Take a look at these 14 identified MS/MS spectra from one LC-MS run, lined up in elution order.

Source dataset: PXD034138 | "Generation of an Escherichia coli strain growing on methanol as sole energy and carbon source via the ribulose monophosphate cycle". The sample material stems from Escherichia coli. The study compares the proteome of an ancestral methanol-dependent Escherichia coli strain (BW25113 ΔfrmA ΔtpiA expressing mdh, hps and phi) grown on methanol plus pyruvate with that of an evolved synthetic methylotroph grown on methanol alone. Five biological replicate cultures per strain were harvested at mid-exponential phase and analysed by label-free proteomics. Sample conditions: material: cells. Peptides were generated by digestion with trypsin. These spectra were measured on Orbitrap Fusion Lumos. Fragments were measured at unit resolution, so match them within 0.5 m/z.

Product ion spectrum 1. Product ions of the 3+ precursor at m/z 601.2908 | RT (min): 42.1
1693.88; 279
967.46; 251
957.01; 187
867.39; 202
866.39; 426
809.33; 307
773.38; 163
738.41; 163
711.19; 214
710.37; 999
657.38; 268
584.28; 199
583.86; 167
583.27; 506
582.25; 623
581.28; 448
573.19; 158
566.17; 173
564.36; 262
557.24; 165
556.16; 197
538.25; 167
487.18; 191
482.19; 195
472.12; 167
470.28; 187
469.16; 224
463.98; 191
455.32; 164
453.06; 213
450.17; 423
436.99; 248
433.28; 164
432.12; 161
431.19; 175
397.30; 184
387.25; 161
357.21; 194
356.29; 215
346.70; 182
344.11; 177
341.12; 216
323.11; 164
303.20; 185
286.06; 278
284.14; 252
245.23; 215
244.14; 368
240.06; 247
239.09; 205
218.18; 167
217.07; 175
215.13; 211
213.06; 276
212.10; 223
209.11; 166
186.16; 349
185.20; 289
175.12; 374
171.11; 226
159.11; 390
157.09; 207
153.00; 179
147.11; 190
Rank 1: ETQKSTC(cam)TGVEMFRK
P(correct): 0.99
Mods: carbamidomethylation on C7
Molecular formula: C74H124N22O26S2
Error: +0.4 ppm
Matched intensity: 37%
Bonds covered: 11 of 14
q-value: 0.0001
Measured neutral mass: 1800.851 Da
Peaks accounted for:
147.11,y1
303.20,y2
450.17,y3
581.28,y4
710.37,y5
809.33,y6
866.39,y7
967.46,y8
564.36,y9 2+
482.19,y12 3+
487.18,b4
244.14,b4 2+
286.06,y2-NH3
213.06,b2-H2O
341.12,b3-H2O
469.16,b4-H2O or b8 2+
538.25,b10-NH3 2+ or b10-H2O 2+
711.19,y5 isotope
867.39,y7 isotope

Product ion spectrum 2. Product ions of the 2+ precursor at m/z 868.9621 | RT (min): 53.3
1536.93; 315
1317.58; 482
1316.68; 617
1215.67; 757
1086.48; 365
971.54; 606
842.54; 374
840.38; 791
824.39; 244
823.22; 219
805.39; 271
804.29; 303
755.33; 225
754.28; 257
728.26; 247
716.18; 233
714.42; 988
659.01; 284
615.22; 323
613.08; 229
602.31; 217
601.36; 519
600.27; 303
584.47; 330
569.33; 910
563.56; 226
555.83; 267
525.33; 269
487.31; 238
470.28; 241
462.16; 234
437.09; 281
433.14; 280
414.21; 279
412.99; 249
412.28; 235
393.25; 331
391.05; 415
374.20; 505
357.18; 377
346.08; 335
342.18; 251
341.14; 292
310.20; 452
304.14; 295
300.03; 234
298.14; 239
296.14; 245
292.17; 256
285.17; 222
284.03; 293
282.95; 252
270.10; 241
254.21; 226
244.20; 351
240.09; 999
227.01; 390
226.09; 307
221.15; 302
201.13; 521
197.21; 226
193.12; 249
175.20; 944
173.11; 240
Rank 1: LSGYTEDEKLNIAKR
P(correct): 0.99
Mods: none
Molecular formula: C75H125N21O26
Error: -0.5 ppm
Matched intensity: 41%
Bonds covered: 11 of 14
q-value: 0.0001
Measured neutral mass: 1735.910 Da
Peaks accounted for:
175.20,y1
374.20,y3
487.31,y4
601.36,y5
714.42,y6
842.54,y7
971.54,y8
1086.48,y9
1215.67,y10
1316.68,y11
659.01,y11 2+
1536.93,y13
201.13,b2
357.18,y3-NH3
470.28,y4-NH3
240.09,b3-H2O
173.11,a2
602.31,y5 isotope
1317.58,y11 isotope

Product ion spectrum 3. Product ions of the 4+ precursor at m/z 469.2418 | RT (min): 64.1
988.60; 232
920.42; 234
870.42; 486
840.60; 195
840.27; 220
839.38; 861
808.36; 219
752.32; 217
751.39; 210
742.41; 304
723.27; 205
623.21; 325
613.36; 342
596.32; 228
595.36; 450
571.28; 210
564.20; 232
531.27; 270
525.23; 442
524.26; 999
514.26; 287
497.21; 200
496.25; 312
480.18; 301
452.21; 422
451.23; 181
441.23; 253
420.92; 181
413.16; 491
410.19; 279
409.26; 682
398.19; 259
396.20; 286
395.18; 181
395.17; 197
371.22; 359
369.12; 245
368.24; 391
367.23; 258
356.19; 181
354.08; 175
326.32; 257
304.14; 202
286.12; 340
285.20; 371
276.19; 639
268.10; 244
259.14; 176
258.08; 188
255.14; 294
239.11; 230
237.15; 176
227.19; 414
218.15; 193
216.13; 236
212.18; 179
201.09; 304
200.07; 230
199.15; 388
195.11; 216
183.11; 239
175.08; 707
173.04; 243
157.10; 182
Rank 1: RFYGVQFHPEVTHTR
P(correct): 0.99
Mods: none
Molecular formula: C86H124N26O22
Error: -0.1 ppm
Matched intensity: 37%
Bonds covered: 11 of 14
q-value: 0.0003
Measured neutral mass: 1872.938 Da
Peaks accounted for:
175.08,y1
276.19,y2
413.16,y3
514.26,y4
613.36,y5
742.41,y6
839.38,y7
451.23,y11 3+
304.14,b2
524.26,b4
623.21,b5
751.39,b6
157.10,y1-H2O
395.17,y3-H2O
396.20,y3-NH3
595.36,y5-H2O or a5
525.23,b4 isotope
840.27,y7 isotope

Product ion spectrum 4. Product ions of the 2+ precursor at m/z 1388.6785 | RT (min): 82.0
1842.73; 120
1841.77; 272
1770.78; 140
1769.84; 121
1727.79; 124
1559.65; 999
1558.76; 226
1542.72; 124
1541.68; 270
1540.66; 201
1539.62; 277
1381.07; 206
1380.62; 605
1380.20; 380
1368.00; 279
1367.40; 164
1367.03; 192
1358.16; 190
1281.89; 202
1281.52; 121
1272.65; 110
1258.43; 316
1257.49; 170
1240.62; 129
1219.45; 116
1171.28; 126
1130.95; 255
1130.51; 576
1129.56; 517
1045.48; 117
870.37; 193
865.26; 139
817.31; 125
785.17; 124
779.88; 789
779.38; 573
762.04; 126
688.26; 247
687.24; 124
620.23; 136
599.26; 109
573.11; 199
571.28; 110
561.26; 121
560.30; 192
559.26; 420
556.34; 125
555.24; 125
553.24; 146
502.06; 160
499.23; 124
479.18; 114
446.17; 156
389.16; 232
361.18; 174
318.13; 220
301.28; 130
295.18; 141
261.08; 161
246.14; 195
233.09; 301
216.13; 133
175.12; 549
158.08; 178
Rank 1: GGTPYGATTIAGGDGSRQPSQEELSIAR
P(correct): 0.90
Mods: none
Molecular formula: C115H186N36O44
Error: +0.0 ppm
Matched intensity: 35%
Bonds covered: 9 of 27
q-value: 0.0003
Measured neutral mass: 2775.342 Da
Peaks accounted for:
175.12,y1
246.14,y2
446.17,y4
559.26,y5
817.31,y7
1129.56,y10
1257.49,y11
779.88,y14 2+
216.13,b3
1219.45,b14
158.08,y1-NH3
1240.62,y11-NH3
1769.84,y17-NH3
295.18,b4-H2O
687.24,b8-H2O
1727.79,b19-NH3
688.26,y6 or b8-NH3
1380.62,prec-NH3 2+
560.30,y5 isotope
1770.78,y17-NH3 isotope

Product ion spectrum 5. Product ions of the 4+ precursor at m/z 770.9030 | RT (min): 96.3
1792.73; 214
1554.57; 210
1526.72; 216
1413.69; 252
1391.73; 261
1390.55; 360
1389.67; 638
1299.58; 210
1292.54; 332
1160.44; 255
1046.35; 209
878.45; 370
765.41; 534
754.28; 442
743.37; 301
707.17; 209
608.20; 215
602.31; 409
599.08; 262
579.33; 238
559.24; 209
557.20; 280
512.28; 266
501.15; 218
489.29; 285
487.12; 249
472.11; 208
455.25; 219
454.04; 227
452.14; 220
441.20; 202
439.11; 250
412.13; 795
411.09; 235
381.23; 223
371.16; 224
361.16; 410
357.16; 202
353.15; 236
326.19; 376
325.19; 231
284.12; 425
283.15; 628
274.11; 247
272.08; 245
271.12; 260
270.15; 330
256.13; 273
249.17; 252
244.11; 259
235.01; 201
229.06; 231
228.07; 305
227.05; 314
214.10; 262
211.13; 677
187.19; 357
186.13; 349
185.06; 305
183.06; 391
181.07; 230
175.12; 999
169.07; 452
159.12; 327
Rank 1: LNEVEFRAEANPALHPGQSAAIYLKGER
P(correct): 0.90
Mods: none
Molecular formula: C136H214N40O42
Error: -0.3 ppm
Matched intensity: 30%
Bonds covered: 10 of 27
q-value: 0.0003
Measured neutral mass: 3079.583 Da
Peaks accounted for:
175.12,y1
361.16,y3
181.07,y3 2+
489.29,y4
602.31,y5
765.41,y6
878.45,y7
1292.54,y12
1389.67,y13
1526.72,y14
357.16,b3
472.11,y4-NH3
439.11,b4-NH3
557.20,a5
1413.69,a13
1390.55,y13 isotope

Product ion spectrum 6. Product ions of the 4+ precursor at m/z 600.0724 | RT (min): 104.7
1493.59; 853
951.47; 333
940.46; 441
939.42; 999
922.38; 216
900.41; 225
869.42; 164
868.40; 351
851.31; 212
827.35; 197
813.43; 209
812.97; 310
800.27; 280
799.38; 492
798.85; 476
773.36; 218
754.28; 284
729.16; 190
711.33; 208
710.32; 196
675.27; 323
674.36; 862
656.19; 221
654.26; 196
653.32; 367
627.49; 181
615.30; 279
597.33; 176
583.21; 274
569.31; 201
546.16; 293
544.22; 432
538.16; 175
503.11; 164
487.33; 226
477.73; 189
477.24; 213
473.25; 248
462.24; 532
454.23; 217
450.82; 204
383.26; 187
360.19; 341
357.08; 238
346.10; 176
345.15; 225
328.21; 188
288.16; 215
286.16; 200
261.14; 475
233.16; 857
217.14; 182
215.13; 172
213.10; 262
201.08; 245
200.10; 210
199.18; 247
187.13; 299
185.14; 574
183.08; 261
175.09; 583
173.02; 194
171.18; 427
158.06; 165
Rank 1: RVNGGLLVQDRDLGMVGAEELR
P(correct): 0.99
Mods: none
Molecular formula: C100H173N33O33S
Error: +0.4 ppm
Matched intensity: 25%
Bonds covered: 8 of 21
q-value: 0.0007
Measured neutral mass: 2396.260 Da
Peaks accounted for:
175.09,y1
288.16,y2
546.16,y4
674.36,y6
773.36,y7
597.33,b6
710.32,b7
1493.59,b14
812.97,b15 2+
158.06,y1-NH3
656.19,y6-H2O
653.32,b12-H2O 2+
569.31,a6 or b16-H2O 3+
675.27,y6 isotope

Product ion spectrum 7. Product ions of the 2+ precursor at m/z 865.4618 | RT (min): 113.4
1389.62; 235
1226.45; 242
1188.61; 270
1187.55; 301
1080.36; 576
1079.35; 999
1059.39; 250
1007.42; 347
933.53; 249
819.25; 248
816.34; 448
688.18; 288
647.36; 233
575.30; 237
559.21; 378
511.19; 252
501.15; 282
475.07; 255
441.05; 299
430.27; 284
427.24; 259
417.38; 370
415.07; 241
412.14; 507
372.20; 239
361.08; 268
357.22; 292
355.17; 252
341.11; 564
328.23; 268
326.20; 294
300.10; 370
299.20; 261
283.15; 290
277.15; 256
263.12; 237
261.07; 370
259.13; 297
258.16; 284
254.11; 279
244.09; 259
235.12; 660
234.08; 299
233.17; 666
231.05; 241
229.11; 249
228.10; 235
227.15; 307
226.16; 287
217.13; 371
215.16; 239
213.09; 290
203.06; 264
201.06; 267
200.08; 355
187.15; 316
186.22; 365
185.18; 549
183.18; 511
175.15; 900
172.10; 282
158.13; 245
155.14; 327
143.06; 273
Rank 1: IVQAMEEIKEELAAR
P(correct): 0.99
Mods: none
Molecular formula: C74H128N20O25S
Error: +0.6 ppm
Matched intensity: 26%
Bonds covered: 9 of 14
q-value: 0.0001
Measured neutral mass: 1728.909 Da
Peaks accounted for:
175.15,y1
430.27,y4
559.21,y5
688.18,y6
816.34,y7
1187.55,y10
1389.62,y12
213.09,b2
341.11,b3
412.14,b4
229.11,y2-NH3
300.10,y3-NH3
185.18,a2
1188.61,y10 isotope

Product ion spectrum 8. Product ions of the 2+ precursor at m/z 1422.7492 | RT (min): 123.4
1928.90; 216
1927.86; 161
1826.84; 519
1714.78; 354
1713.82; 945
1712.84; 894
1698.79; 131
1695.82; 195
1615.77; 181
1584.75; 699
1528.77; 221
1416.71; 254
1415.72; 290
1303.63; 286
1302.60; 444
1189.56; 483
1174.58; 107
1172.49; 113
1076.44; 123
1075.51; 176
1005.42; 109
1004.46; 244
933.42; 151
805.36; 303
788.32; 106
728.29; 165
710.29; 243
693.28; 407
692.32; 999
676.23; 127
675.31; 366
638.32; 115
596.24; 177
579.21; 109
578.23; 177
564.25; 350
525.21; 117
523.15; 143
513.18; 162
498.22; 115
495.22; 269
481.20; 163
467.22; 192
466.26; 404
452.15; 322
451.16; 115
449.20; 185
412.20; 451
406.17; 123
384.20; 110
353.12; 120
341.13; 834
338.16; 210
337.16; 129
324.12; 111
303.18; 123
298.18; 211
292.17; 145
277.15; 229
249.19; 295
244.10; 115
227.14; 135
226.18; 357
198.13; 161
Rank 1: LYQPQDATTNPSLILNAAQIPEYRK
P(correct): 0.99
Mods: none
Molecular formula: C127H202N34O40
Error: +0.7 ppm
Matched intensity: 58%
Bonds covered: 16 of 24
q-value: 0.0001
Measured neutral mass: 2843.484 Da
Peaks accounted for:
303.18,y2
466.26,y3
692.32,y5
805.36,y6
933.42,y7
1004.46,y8
1075.51,y9
1189.56,y10
1302.60,y11
1415.72,y12
1528.77,y13
1615.77,y14
1712.84,y15
1826.84,y16
1927.86,y17
277.15,b2
449.20,y3-NH3
578.23,y4-NH3
675.31,y5-NH3
1695.82,y15-NH3
728.29,b6-NH3
249.19,a2
788.32,a7 or y6-NH3
1172.49,y10-NH3 or y21 2+
676.23,y5-NH3 isotope
693.28,y5 isotope
1005.42,y8 isotope
1076.44,y9 isotope
1303.63,y11 isotope
1416.71,y12 isotope
1713.82,y15 isotope
1928.90,y17 isotope

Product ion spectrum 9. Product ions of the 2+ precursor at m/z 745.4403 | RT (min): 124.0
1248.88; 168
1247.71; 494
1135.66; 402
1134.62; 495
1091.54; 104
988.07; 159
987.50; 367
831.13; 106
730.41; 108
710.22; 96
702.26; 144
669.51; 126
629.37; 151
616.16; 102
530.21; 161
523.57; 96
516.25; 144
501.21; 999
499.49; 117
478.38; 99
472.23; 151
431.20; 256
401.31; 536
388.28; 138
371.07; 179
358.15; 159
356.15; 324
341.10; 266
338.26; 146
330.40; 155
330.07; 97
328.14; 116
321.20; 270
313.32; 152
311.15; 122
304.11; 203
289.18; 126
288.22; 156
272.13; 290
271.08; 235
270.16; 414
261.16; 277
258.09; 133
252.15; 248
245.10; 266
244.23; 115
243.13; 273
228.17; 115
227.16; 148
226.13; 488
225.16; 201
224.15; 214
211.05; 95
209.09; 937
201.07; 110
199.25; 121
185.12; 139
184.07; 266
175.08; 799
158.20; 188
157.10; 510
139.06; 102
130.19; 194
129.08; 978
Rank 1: NKLFGVTTLDIIR
P(correct): 0.99
Mods: none
Molecular formula: C68H116N18O19
Error: -0.2 ppm
Matched intensity: 38%
Bonds covered: 9 of 12
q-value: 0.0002
Measured neutral mass: 1488.866 Da
Peaks accounted for:
175.08,y1
288.22,y2
401.31,y3
516.25,y4
629.37,y5
730.41,y6
987.50,y9
1134.62,y10
1247.71,y11
243.13,b2
356.15,b3
157.10,y1-H2O
270.16,y2-H2O
226.13,b2-NH3
338.26,b3-H2O
328.14,a3
1135.66,y10 isotope
1248.88,y11 isotope

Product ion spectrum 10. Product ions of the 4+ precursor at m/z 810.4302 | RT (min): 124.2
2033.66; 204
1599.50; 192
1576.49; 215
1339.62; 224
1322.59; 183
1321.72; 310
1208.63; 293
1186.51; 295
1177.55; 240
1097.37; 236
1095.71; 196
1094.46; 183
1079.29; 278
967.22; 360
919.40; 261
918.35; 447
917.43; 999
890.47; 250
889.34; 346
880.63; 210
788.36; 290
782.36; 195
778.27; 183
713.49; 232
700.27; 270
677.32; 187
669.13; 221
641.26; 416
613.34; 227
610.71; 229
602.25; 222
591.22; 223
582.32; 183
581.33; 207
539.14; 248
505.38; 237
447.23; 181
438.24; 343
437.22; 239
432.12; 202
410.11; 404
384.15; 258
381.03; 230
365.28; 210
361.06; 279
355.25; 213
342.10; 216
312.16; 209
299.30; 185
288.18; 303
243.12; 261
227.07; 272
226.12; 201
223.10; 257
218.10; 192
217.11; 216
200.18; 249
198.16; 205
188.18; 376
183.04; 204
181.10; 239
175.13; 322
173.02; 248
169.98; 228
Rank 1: VRLTNGFEVTSYIGGEGHNLQEHSVILIR
P(correct): 0.90
Mods: none
Molecular formula: C143H228N42O44
Error: +0.7 ppm
Matched intensity: 27%
Bonds covered: 7 of 28
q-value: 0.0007
Measured neutral mass: 3237.692 Da
Peaks accounted for:
175.13,y1
288.18,y2
1094.46,y9
1321.72,y11
641.26,b6
788.36,b7
917.43,b8
384.15,y3-NH3
1186.51,b11-H2O
1339.62,a12
613.34,y5 or a6
918.35,b8 isotope
1322.59,y11 isotope

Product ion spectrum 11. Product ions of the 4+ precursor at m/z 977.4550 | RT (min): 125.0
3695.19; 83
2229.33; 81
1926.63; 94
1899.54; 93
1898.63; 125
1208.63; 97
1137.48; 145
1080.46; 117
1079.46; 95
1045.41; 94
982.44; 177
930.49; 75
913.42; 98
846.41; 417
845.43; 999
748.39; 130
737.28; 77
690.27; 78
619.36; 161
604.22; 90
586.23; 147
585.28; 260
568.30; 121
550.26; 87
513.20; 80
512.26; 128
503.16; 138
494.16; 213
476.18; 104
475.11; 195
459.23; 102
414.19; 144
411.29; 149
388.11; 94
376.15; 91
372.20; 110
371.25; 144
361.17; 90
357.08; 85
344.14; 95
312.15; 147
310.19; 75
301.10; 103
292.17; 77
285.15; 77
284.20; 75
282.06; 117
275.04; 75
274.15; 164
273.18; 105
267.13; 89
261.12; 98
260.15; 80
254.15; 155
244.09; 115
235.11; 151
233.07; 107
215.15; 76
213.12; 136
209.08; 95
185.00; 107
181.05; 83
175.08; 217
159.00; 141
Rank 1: DAC(cam)NEALRDWSGSYETAHYMLGTAAGPHPYPTIVR
P(correct): 0.90
Mods: carbamidomethylation on C3
Molecular formula: C171H252N48O54S2
Error: +0.5 ppm
Matched intensity: 40%
Bonds covered: 13 of 34
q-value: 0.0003
Measured neutral mass: 3905.791 Da
Peaks accounted for:
175.08,y1
274.15,y2
585.28,y5
748.39,y6
845.43,y7
982.44,y8
1079.46,y9
604.22,y11 2+
690.27,y13 2+
388.11,b7 2+
930.49,b8
1045.41,b9
1926.63,b17
568.30,y5-NH3
284.20,y5-H2O 2+
913.42,y17-H2O 2+ or b8-NH3
159.00,imm W
846.41,y7 isotope

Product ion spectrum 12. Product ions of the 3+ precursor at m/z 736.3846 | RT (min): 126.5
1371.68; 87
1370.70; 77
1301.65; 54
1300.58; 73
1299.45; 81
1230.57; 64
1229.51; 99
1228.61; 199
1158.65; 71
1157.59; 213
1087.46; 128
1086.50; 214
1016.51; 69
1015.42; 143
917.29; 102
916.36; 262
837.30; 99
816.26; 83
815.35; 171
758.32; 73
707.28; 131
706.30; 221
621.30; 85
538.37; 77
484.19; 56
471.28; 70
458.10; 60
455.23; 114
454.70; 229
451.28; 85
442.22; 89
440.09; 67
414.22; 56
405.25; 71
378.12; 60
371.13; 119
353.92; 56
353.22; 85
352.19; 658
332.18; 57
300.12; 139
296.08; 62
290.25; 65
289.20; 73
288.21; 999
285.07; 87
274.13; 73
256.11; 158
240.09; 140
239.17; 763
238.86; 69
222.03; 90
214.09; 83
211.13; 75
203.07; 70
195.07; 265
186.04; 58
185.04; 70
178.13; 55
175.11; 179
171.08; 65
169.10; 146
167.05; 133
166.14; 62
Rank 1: THLVSPAMAAAAAVTGHFADIR
P(correct): 0.99
Mods: none
Molecular formula: C97H155N29O28S
Error: +0.1 ppm
Matched intensity: 64%
Bonds covered: 17 of 21
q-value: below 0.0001
Measured neutral mass: 2206.132 Da
Peaks accounted for:
175.11,y1
288.21,y2
621.30,y5
758.32,y6
815.35,y7
916.36,y8
1015.42,y9
1086.50,y10
1157.59,y11
1228.61,y12
1370.70,y14
239.17,b2
352.19,b3
451.28,b4
538.37,b5
706.30,b7
837.30,b8
454.70,b9 2+
211.13,a2
353.22,b3 isotope
707.28,b7 isotope
816.26,y7 isotope
917.29,y8 isotope
1016.51,y9 isotope
1087.46,y10 isotope
1158.65,y11 isotope
1229.51,y12 isotope

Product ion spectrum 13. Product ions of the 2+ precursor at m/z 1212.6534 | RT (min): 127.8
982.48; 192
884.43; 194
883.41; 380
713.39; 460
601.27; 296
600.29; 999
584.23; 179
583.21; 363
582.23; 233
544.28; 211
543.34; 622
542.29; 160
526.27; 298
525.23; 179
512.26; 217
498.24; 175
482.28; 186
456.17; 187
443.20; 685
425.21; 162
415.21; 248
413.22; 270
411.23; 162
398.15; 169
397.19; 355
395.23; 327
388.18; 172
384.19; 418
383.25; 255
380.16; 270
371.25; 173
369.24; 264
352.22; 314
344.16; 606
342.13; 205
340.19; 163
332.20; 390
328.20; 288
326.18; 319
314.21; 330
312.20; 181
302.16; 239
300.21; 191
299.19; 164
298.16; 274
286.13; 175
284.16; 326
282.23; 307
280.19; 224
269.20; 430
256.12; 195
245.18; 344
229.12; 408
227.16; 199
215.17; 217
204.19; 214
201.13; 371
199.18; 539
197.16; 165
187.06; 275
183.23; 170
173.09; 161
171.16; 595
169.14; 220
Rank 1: VVEDVSLTVNSGEIVGLLGPNGAGK
P(correct): 0.90
Mods: none
Molecular formula: C105H178N28O37
Error: +0.6 ppm
Matched intensity: 42%
Bonds covered: 11 of 24
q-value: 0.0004
Measured neutral mass: 2423.292 Da
Peaks accounted for:
204.19,y2
332.20,y4
543.34,y6
600.29,y7
713.39,y8
883.41,y10
982.48,y11
199.18,b2
328.20,b3
443.20,b4
542.29,b5
314.21,y4-H2O
526.27,y6-NH3
582.23,y7-H2O
425.21,b4-H2O
171.16,a2
300.21,a3
415.21,a4
525.23,y6-H2O or b5-NH3
544.28,y6 isotope
601.27,y7 isotope
884.43,y10 isotope

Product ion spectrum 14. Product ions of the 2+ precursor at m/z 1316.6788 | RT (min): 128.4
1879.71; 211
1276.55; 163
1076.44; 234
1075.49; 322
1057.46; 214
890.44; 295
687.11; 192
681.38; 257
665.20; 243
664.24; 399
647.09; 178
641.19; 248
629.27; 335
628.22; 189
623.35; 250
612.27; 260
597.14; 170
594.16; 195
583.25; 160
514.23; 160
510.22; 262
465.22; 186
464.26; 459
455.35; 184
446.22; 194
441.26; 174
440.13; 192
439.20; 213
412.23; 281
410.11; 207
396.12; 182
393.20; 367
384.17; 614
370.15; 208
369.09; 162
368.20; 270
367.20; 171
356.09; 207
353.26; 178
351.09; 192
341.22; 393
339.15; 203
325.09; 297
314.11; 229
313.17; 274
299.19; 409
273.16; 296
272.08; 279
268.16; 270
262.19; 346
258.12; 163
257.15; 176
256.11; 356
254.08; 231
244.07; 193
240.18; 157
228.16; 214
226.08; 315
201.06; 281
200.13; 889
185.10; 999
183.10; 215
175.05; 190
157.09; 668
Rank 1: AIAQVGTISANSDETVGKLIAEAMDK
P(correct): 0.90
Mods: none
Molecular formula: C111H190N30O41S
Error: +0.2 ppm
Matched intensity: 38%
Bonds covered: 10 of 25
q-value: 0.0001
Measured neutral mass: 2631.343 Da
Peaks accounted for:
262.19,y2
393.20,y3
464.26,y4
664.24,y6
890.44,y8
1075.49,y10
185.10,b2
256.11,b3
384.17,b4
641.19,b7
244.07,y2-H2O
446.22,y4-H2O
1057.46,y10-H2O
367.20,b4-NH3
623.35,b7-H2O
157.09,a2
228.16,a3
455.35,a5
1076.44,y10 isotope